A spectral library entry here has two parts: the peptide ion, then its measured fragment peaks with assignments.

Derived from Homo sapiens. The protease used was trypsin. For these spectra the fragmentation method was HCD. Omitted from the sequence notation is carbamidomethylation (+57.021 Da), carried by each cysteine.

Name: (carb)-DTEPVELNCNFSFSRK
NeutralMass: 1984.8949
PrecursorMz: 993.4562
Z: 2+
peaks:
169.134=206 int(PV-CO)
197.129=172 int(PV)
242.077=237 b2-H2O
260.088=183 b2
326.170=448 int(EPV)
328.112=113
371.120=312 b3-H2O
389.131=172 b3
486.184=68 b4
624.345=170 y5
701.335=136 y11++
771.413=110 y6
790.888=71 y13-NH3++
791.389=151
799.391=889 y13++
799.894=999 y13++ isotope
826.432=64
885.457=144 y7
914.938=248
971.956=167
972.453=220
984.145=68
984.476=103
984.941=240 prec-NH3++
985.446=417 prec-NH3++ isotope
988.301=63
991.140=110
1045.493=272 y8
1069.540=69
1159.529=603 y9
1199.590=505
1272.613=617 y10
1346.643=145
1347.670=172
1384.632=65 y11-NH3
1401.661=506 y11
1500.713=121 y12
1581.764=64
1597.786=722 y13
1599.763=277
How sure: near certain, 99%

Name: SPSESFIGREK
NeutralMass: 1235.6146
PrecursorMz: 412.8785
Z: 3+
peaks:
101.071=113
110.072=275
120.081=373 immonium F
129.102=449 y1-H2O
130.087=153 y1-NH3
136.076=183
145.097=999
147.113=224 y1
157.097=458 a2
157.133=98
173.092=586
173.128=173
175.119=171
185.092=286 b2
189.088=201
217.082=193
245.113=157
294.155=244
302.371=152
312.179=117
361.183=124
379.248=143
382.173=164
383.868=978 y10+++
395.240=97
401.169=104 b4
407.244=345
418.737=221 y7++
462.266=123
474.256=103 y8-H2O++
483.257=103 y8++
489.279=878 y4
517.766=126 y9-H2O++
526.773=634 y9++
538.260=428
575.294=107 y10++
602.364=392 y5
651.347=586
749.430=131 y6
836.460=299 y7
How sure: near certain, 99%

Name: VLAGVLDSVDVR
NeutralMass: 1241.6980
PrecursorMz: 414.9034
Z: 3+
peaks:
129.102=71
142.097=25
158.091=34 y1-NH3
159.112=86 int(SV-CO)
175.071=27
175.118=162 y1
183.112=62
185.128=29 int(LA)
185.164=248 a2
187.106=50 int(SV)
197.127=20
200.138=21
213.158=110 b2
228.133=150 int(AGV)
229.117=40 int(LD)
239.211=26
242.148=47 int(LAG)
256.163=20
257.158=50 y2-NH3
267.205=42
270.180=28 int(GVL)
274.186=999 y2
282.180=25
296.195=59
299.206=31
313.221=115 a4
327.201=75
341.216=143 b4
369.209=26
389.212=366 y3
395.263=57
412.289=88 a5
426.245=25
440.285=81 b5
488.280=62 y4
575.311=145 y5
672.328=86 y6-H2O
690.337=109 y6
785.412=74 y7-H2O
803.419=32 y7
How sure: near certain, 99%